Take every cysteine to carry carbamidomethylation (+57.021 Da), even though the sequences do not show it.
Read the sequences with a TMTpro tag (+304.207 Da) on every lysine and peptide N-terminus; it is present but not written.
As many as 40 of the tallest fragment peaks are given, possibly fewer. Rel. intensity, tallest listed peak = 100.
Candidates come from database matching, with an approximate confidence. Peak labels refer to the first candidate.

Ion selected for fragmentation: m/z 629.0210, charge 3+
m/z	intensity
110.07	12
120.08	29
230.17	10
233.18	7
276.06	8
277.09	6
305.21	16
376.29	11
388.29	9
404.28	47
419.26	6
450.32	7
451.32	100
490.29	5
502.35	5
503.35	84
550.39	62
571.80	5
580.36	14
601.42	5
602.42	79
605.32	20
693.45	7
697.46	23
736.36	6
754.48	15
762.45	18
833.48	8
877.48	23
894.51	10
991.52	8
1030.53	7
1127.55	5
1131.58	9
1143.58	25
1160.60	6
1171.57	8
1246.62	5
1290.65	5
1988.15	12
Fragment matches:
  451.32 y1
  550.39 y2
  697.46 y3
  754.48 y4
  419.26 y5++
  404.28 b1
  503.35 b2
  602.42 b3
  762.45 b4
  877.48 b5
  991.52 b6
  1131.58 b8
  1030.53 b7-H2O
  1171.57 b9-NH3
  376.29 a1
  276.06 internal CD
  120.08 imm(F)
  305.21 tag ion
Sequence: VVVCDNGT[Dehydrated]GFVK
Est. probability: 80%
Next best: nothing close

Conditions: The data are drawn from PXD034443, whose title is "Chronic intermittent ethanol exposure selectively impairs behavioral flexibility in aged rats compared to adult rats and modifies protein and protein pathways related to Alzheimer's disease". Species sampled: Rattus norvegicus. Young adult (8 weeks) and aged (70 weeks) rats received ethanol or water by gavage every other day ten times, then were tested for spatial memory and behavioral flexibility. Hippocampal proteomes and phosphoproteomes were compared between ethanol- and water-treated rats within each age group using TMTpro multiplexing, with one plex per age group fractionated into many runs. Sample details: material: hippocampus; time: aged (70 weeks old at start); tmt mix: ethanol gavage and water gavage rats; fraction: 8. The digest was prepared with trypsin. The experiment used Q Exactive HF as its mass spectrometer.